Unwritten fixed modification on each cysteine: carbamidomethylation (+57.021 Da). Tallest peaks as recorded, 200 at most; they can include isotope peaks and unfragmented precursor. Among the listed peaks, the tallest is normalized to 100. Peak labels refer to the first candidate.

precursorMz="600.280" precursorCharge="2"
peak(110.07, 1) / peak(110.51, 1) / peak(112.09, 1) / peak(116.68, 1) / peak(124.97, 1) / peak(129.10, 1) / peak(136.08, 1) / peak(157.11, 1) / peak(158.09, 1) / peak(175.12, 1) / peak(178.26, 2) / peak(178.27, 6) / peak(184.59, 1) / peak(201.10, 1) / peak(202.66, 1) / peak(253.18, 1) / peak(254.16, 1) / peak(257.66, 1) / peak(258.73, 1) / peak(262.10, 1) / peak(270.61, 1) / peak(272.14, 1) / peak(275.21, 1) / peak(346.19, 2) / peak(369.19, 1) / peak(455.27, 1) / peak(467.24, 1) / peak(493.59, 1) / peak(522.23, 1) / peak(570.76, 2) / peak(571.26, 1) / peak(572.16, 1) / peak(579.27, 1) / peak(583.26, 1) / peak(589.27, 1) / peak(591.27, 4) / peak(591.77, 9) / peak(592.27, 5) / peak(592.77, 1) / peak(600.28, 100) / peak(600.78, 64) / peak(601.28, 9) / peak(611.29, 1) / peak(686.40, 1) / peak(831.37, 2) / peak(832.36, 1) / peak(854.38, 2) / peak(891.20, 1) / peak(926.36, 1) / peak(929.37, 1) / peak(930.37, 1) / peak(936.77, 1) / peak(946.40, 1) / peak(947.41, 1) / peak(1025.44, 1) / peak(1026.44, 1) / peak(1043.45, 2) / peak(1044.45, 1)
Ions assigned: 175.12 -> y1+, 346.19 -> y3+, 589.27 -> y6+, 946.40 -> y10+, 1043.45 -> y11+, 522.23 -> y11++, 254.16 -> b2+, 611.29 -> b6+, 854.38 -> b9+, 1025.44 -> b11+, 157.11 -> y1-H2O+, 158.09 -> y1-NH3+, 272.14 -> y2-NH3+, 929.37 -> y10-NH3+, 591.27 -> prec-H2O++, 591.77 -> prec-NH3++, 600.28 -> prec++, 112.09 -> immonium R-NH3, 592.27 -> prec-NH3++ isotope, 592.77 -> prec-NH3++ 2nd isotope, 600.78 -> prec++ isotope, 601.28 -> prec++ 2nd isotope, 930.37 -> y10-NH3+ isotope, 1026.44 -> b11+ isotope, 1044.45 -> y11+ isotope
Best match: RPNGGEGGEGNR (confidence 99%)
Elemental formula: C45H74N20O19
Bonds covered: 5 of 11
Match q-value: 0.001
From protein: ATP-dependent DNA helicase protein (mgpS, Q2K320)
Protein positions: 942-953
Neutral mass: 1198.545 Da
Order not fixed by the main ion series: N3-E6, G7-E9, G10-N11

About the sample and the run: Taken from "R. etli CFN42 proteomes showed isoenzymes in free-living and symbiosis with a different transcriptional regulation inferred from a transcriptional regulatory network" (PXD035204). Sample from Rhizobium etli CFN 42. Conditions of this sample: strain: CFN42; material: free-living cells; setting: free-living culture; time: 6 h growth; medium: minimal medium with ammonium chloride and succinate. The protease here was trypsin. These are HCD spectra acquired on LTQ.